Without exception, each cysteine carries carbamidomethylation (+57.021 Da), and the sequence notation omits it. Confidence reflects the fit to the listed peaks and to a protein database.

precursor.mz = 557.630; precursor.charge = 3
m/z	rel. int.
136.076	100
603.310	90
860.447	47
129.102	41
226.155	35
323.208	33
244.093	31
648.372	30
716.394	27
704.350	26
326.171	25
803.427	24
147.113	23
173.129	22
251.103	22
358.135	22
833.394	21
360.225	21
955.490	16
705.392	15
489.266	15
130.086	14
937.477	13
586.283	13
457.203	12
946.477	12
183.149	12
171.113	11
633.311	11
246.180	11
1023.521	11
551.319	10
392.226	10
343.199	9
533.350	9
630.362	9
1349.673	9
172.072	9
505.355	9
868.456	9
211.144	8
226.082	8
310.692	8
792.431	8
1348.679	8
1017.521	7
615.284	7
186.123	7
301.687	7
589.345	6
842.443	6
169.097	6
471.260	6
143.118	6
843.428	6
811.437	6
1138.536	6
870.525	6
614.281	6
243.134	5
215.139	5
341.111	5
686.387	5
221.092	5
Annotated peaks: 147.113 (y1), 246.180 (y2), 360.225 (y3), 489.266 (y4), 603.310 (y5), 716.394 (y6), 803.427 (y7), 860.447 (y8), 1138.536 (y10), 1348.679 (y12), 323.208 (b3), 533.350 (b5), 648.372 (b6), 811.437 (b7), 868.456 (b8), 955.490 (b9), 129.102 (y1-H2O), 130.086 (y1-NH3), 343.199 (y3-NH3), 471.260 (y4-H2O), 586.283 (y5-NH3), 842.443 (y8-H2O), 843.428 (y8-NH3), 630.362 (b6-H2O), 937.477 (b9-H2O), 704.350 (b13-H2O(2+)), 183.149 (internal PL-CO), 211.144 (internal PL), 221.092 (internal YG), 226.082 (internal NE-H2O), 226.155 (internal PK), 244.093 (internal NE), 326.171 (internal PLD), 358.135 (internal NEN), 457.203 (internal NENV), 551.319 (internal PKPLD), 136.076 (imm(Y)), 1349.673 (y12 iso1)
Peptide call: PPKPLDYGSINENVK
Reliability: 0.99
Close rivals: -
Chemical formula: C75H119N19O24
Bonds covered: 11 of 14
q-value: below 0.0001
Order not fixed by the main ion series: P1-K3, P4-L5

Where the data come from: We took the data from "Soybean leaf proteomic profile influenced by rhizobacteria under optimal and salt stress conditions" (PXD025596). Organism: Glycine max. Cleavage enzyme: trypsin. The mass spectrometer used for acquisition was Q Exactive HF.